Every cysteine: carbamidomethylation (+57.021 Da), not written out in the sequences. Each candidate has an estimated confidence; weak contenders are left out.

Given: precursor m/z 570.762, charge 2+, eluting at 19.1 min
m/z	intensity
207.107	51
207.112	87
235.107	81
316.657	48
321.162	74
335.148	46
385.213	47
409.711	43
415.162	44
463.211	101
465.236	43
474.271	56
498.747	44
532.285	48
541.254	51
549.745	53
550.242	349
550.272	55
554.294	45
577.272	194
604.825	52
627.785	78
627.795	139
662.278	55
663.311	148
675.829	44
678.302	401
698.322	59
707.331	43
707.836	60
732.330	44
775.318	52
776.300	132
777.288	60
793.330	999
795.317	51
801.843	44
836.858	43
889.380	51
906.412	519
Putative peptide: AYIDQSQCR (prob. 0.99)
Formula: C46H73N15O17S | Matched intensity: 61% | Protein: Indolepyruvate oxidoreductase subunit IorA (NEF87_005012, A0ABY6I2C8) | Protein positions: 609-617 | Precursor neutral mass: 1139.509 Da | Order taken from the database: A1-Y2, C8-R9
Peak annotations: y2 +CR = 335.148 | y4 +SQ = 550.242 | y6 +DQ = 793.330 | y7 +I = 906.412 | b2 +AY = 235.107 | b4 +ID = 463.211 | b6 +QS = 678.302 | y6-H2O = 775.318 | y6-NH3 = 776.300 | y7-NH3 = 889.380 | a2 = 207.112

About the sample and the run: The sample is from Candidatus Lokiarchaeum ossiferum. Proteolytic enzyme: trypsin. MS/MS acquired on timsTOF HT.